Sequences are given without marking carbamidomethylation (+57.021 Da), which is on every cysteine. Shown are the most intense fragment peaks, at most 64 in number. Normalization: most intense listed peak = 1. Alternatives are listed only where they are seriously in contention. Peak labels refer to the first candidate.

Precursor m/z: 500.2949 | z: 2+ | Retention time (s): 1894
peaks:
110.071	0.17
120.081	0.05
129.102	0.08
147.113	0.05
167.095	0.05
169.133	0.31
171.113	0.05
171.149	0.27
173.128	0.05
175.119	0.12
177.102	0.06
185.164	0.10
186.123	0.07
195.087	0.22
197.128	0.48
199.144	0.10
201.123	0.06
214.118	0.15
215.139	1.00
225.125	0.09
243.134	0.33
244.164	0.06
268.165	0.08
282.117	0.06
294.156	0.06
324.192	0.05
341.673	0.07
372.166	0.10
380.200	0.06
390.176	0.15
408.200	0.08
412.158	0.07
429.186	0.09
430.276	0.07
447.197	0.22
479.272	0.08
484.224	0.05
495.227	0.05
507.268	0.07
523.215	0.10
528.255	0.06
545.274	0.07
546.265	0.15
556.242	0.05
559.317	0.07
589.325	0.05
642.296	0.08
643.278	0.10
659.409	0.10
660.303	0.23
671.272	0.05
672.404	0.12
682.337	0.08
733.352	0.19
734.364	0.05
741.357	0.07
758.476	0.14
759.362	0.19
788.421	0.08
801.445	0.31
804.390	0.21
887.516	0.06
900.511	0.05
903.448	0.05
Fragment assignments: a2 = 171.149, y1 = 175.119, b2 = 199.144, y4 = 430.276, y5 = 559.317, y6 = 672.404, y7 = 801.445, y8 = 900.511
Sequence: VVELEAAIR - highly likely, 90%
PTMs: none; Molecular formula: C44H78N12O14; Calculated monoisotopic mass: 998.5760 Da; Share of listed intensity explained: 14%; Bond coverage: 6 of 8; Protein: Envoplakin (EVPL, E1B9N6); Protein positions: 1114-1122; Taxon: Bos taurus; Order not shown by the fragments: A6-I8

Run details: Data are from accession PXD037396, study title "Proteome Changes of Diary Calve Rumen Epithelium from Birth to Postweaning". The sample under study is from Bos taurus. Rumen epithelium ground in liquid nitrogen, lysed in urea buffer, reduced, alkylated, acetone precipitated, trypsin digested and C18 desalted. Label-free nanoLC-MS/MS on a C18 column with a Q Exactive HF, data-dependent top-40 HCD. Sample conditions: strain: Holstein; material: rumen epithelium. Proteins were cut into peptides with trypsin. Acquisition: HCD on Q Exactive HF.